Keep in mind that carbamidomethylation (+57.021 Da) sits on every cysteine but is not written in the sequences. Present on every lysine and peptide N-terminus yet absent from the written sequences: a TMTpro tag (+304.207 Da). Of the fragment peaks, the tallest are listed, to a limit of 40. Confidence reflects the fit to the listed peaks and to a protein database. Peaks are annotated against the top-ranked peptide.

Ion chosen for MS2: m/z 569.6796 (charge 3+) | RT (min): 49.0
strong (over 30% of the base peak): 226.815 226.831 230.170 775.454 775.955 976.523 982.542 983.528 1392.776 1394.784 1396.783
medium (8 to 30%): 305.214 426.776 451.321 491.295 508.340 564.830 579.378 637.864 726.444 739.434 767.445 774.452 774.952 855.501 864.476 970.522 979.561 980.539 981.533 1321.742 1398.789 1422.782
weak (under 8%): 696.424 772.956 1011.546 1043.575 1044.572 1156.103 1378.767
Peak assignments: y1 at 451.321 | y2 at 508.340 | y3 at 579.378 | y4 at 726.444 | y6 at 970.522 | b2^2 at 426.776 | b3^2 at 491.295 | b4^2 at 564.830 | intact tag at 305.214
Peptide call: KDEFAGK - confident, 99%
PTMs: only the fixed ones | Chemical formula: C59[13C]21H130N12[15N]6O21 | Precursor mass error: -0.9 ppm | Explained intensity: 15% | Cleavages seen: 6 of 6 | Source protein: Chromosome partition protein Smc (smc, Q6MNS9) | Position in protein: 698-704 | Species: Bdellovibrio bacteriovorus | Order not shown by the fragments: none

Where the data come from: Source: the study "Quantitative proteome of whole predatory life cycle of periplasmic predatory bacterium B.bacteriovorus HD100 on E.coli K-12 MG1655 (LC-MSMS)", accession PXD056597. The sample was prepared from Bdellovibrio bacteriovorus HD100. Recorded for this sample: strain: HD100 and K-12 MG1655; material: cell pellet; genotype: wild type; medium: Ca/HEPES buffer. Enzymatic digestion was performed using trypsin. Which instrument? Orbitrap Fusion Lumos.